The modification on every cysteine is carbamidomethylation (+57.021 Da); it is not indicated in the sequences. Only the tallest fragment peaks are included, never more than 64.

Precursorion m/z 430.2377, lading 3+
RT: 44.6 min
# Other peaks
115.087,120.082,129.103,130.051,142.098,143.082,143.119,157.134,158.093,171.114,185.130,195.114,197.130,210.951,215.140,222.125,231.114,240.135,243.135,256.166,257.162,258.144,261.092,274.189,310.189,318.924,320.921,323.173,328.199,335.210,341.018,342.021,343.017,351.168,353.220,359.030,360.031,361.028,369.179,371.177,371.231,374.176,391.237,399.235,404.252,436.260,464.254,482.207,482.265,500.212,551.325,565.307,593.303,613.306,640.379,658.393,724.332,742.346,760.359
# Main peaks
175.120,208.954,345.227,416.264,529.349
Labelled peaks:
115.09 internal AA-CO
143.08 internal AA
143.12 internal AV-CO
157.13 internal LA-CO
158.09 y1-NH3
171.11 internal AV
175.12 y1
185.13 internal LA
215.14 internal LE-CO
240.14 b2-H2O
243.14 internal LE
256.17 internal LAA
257.16 y2-NH3
258.14 b2
261.09 internal EM
274.19 y2
328.20 y3-NH3
345.23 y3
353.22 b3-H2O
371.23 b3
374.18 internal LEM
399.24 y4-NH3
416.26 y4
482.27 b4-H2O
529.35 y5
613.31 b5-H2O
640.38 y6-H2O
658.39 y6
742.35 b6-H2O
760.36 b6
Putative IDs: {"EKLEMELAAVR": "very strong, 99%"}
Elemental formula: C55H97N15O18S
Calculated mass: 1287.6857 Da
Taxon: Homo sapiens
Precursor neutral mass: 1287.691 Da

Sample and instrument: Organism(s): Homo sapiens. The peptides come from proteins digested with trypsin. Dissociation method: HCD.